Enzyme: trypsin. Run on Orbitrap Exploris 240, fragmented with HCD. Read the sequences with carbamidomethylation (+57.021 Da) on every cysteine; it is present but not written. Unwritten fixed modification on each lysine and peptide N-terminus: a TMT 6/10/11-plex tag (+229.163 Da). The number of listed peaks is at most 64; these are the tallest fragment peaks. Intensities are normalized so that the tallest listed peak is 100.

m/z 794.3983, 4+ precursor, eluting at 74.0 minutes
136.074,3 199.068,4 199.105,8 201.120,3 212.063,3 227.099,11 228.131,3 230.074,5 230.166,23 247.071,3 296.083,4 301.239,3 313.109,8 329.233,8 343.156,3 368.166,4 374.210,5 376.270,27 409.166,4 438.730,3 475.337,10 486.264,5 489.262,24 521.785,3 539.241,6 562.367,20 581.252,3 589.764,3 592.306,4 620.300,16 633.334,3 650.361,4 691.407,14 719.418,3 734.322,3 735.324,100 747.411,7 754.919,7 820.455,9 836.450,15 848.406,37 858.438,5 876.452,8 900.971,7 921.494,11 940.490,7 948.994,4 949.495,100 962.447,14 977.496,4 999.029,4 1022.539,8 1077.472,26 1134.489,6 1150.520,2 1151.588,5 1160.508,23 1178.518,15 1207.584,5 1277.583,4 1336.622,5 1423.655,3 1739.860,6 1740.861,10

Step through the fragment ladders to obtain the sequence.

In neutral form, the 4+ precursor at m/z 794.3983 has a mass of 3173.564 Da.

For the y series, read from the C-terminus and start from water plus a proton (19.018):
y1 376.270: +357.252 = K(+229.16)
y2 475.337: +99.067 = V
y3 562.367: +87.030 = S
y4 691.407: +129.040 = E
y5 820.455: +129.048 = E
y6 921.494: +101.039 = T
y7 1022.539: +101.045 = T
y8 1151.588: +129.049 = E
Intact peptide (MH+) less the final y ion: 2022.98 = a gap of unknown composition

Reading from the N-terminal end, the b series starts at a proton (1.007):
b1 329.233: +328.226 = V with the terminal +229.16
b2 489.262: +160.029 = C(+57.02)
b3 620.300: +131.038 = M
b4 735.324: +115.024 = D
b5 848.406: +113.082 = L/I
b6 962.447: +114.041 = N
b7 1077.472: +115.025 = D
b8 1178.518: +101.046 = T
b9 1277.583: +99.065 = V

Across the two ladders, b 1277.583 to the complement of y 1151.588: 746.41 = a gap of unknown composition

Putting the steps together: VCMDLNDTV[746.41 Da]ETTEESVK. This is not a full sequence. Any L could be I.

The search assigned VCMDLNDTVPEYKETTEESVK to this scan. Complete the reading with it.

- PEYK[+229.1629]: calculated 746.417, observed 746.41
Its calculated mass is 3173.608 Da, and the precursor gives 3173.564.

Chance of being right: 0.99
Peaks accounted for:
136.07  Y immonium
199.11  int(PE-28)
201.12  int(TV)
227.10  int(PE)
228.13  int(LN)
230.07  int(ND)
230.17  tag ion
247.07  int(MD)
301.24  a1
329.23  b1
343.16  int(DLN)
376.27  y1
475.34  y2
489.26  b2
562.37  y3
592.31  a3
620.30  b3
633.33  y12^3
650.36  int(EYK)
691.41  y4
735.32  b4
747.41  int(PEYK)
754.92  y9^2
820.46  y5
836.45  y10^2
848.41  b5
876.45  int(PEYKE)
900.97  y11^2
921.49  y6
940.49  y12-18^2
949.50  y12^2
962.45  b6
977.50  int(PEYKET)
999.03  y13^2
1022.54  y7
1077.47  b7
1150.52  a8
1151.59  y8
1160.51  b8-18
1178.52  b8
1277.58  b9